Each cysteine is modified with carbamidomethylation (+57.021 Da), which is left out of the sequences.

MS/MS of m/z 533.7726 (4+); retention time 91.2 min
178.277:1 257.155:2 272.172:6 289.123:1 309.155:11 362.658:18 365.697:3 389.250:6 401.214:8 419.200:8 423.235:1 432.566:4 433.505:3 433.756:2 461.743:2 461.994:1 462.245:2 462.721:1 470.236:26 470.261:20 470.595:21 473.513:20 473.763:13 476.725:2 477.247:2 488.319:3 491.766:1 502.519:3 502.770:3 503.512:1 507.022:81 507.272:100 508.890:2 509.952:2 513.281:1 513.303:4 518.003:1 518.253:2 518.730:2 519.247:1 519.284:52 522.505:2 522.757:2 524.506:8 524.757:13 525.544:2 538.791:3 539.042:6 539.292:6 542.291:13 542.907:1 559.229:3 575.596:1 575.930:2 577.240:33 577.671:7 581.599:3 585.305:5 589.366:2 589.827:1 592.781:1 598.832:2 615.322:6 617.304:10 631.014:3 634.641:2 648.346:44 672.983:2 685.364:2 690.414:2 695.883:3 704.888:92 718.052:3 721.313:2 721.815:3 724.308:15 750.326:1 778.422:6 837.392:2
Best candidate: unidentified

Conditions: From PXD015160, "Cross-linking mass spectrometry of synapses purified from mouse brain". The sample was taken from Mus musculus. Sample conditions: material: hippocampal synaptosomes; treatment: DSSO cross-linking. Digested with trypsin. Instrument: LTQ Orbitrap; fragmentation: CID.